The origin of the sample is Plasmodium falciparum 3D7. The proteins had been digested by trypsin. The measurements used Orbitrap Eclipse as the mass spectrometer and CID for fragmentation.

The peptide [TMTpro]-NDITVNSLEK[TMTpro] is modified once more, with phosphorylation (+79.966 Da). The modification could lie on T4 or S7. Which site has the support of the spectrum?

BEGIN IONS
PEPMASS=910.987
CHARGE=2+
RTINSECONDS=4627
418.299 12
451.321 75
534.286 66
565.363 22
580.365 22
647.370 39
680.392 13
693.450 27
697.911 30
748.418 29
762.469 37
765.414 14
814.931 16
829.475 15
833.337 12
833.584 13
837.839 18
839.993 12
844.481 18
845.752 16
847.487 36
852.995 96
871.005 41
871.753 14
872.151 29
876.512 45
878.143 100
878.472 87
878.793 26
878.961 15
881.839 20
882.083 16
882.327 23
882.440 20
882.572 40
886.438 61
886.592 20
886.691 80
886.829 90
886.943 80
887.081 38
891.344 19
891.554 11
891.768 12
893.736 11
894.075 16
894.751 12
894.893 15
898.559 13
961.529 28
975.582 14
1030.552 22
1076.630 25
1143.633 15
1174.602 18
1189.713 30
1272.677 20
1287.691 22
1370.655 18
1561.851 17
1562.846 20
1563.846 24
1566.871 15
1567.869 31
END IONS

Putting the modification on S7 matches b4 at 748.418, b5 at 847.487 and b6 at 961.529; putting it on T4 does not. It sits on S7: [TMTpro]-NDITVNS[Phospho]LEK[TMTpro].

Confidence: very high
Peak annotations: {"451.321": "y1", "534.286": "b2", "580.365": "y2", "647.370": "b3", "693.450": "y3", "748.418": "b4", "762.469": "y4-98", "829.475": "b5-18", "847.487": "b5", "876.512": "y5-98", "961.529": "b6", "975.582": "y6-98", "1030.552": "b7-98", "1076.630": "y7-98", "1143.633": "b8-98", "1174.602": "y7", "1189.713": "y8-98", "1272.677": "b9-98", "1287.691": "y8", "1370.655": "b9"}